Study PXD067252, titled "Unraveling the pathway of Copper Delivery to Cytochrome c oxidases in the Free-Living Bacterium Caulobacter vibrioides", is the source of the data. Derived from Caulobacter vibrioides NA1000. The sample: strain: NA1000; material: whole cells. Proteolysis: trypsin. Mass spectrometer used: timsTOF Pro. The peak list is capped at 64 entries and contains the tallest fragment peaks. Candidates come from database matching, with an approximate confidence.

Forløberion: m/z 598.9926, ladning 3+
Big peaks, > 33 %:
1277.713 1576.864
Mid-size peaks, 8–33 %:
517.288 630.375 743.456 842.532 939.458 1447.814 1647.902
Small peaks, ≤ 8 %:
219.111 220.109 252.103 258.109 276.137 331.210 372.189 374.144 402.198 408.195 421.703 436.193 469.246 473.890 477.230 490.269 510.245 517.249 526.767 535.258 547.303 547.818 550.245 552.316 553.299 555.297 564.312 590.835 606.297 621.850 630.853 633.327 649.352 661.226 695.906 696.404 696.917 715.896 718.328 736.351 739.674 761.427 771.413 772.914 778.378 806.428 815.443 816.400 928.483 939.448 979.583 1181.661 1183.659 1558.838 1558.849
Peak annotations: [(219.111, "b2"), (258.109, "internal AEG"), (331.210, "y3"), (436.193, "internal PSNH"), (477.230, "b9^2+"), (517.288, "y4"), (526.767, "b10^2+"), (590.835, "y10^2+"), (630.375, "y5"), (630.853, "b12-18^2+"), (695.906, "y12^2+"), (696.404, "y12^2+ M+1"), (715.896, "y13-17^2+"), (743.456, "y6"), (815.443, "y15-18^2+"), (816.400, "b8"), (842.532, "y7"), (979.583, "y8"), (1277.713, "y11"), (1447.814, "y13"), (1558.849, "y14-18"), (1576.864, "y14"), (1647.902, "y15")]
Candidate: FAEGLPSNHVLLWGVR
Posterior probability: 99%
Elemental formula: C84H127N23O21 | Monoisotopic mass: 1793.9577 Da | Share of listed intensity explained: 72% | Bonds covered: 12 of 15 | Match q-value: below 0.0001 | From protein: ATP-dependent protease subunit (CCNA_02072, A0A0H3C846) | Precursor neutral mass: 1793.956 Da | Residues the ladder does not order: S7-N8, G14-R16